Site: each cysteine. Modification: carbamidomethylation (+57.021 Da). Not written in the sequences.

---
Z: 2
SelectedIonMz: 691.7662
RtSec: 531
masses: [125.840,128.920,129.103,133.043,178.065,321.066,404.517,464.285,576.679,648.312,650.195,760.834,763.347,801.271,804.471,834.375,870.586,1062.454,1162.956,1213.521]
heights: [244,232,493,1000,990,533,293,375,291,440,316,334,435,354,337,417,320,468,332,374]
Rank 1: CCNNADNCNLK
Reliability: 90%
Modifications: only the fixed ones
Theoretical neutral mass: 1381.5173 Da
Cleavages seen: 4 of 10
Neutral mass: 1381.518 Da
Order not shown by the fragments: N7-K11
Peak annotations: 648.312: y_5+, 763.347: y_6+, 834.375: y_7+, 1062.454: y_9+, 321.066: b_2+, 129.103: y_1-H2O+, 133.043: a_1+

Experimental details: Cleavage enzyme: trypsin. The method of fragmentation was HCD.